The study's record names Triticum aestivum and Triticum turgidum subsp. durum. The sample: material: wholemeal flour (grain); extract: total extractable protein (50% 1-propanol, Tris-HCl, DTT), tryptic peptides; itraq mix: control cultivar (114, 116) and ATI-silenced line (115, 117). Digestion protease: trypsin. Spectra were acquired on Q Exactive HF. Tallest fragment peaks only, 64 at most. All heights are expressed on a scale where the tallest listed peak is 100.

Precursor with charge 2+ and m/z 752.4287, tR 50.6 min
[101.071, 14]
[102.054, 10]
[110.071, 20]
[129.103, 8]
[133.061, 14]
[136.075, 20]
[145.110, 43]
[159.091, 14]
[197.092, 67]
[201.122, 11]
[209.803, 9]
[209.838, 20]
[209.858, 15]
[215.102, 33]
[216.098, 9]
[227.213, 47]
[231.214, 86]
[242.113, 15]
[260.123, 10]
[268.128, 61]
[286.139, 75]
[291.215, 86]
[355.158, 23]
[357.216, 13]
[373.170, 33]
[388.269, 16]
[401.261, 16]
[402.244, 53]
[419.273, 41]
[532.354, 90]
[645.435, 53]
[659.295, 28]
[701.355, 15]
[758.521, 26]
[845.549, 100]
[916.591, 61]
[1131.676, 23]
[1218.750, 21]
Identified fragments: 101.071 immonium Q; 145.110 intact tag; 197.092 b2-H2O; 201.122 internal-SL; 215.102 b2; 216.098 internal-SQ; 242.113 internal-TAS-H2O; 260.123 internal-TAS; 268.128 b3-H2O; 286.139 b3; 291.215 y1; 355.158 b4-H2O; 373.170 b4; 401.261 y2-H2O; 402.244 y2-NH3; 419.273 y2; 532.354 y3; 645.435 y4; 659.295 b7; 758.521 y5; 845.549 y6; 916.591 y7; 1131.676 y9
Rank 1: (ac)-ATASSQASLLLQK(itraq4) (confidence 99%)
Theoretical neutral mass: 1502.8426 Da; Share of listed intensity explained: 75%; Bond coverage: 10 of 12; Measured neutral mass: 1502.843 Da; Residues whose order the peaks leave open: A1-T2, S5-Q6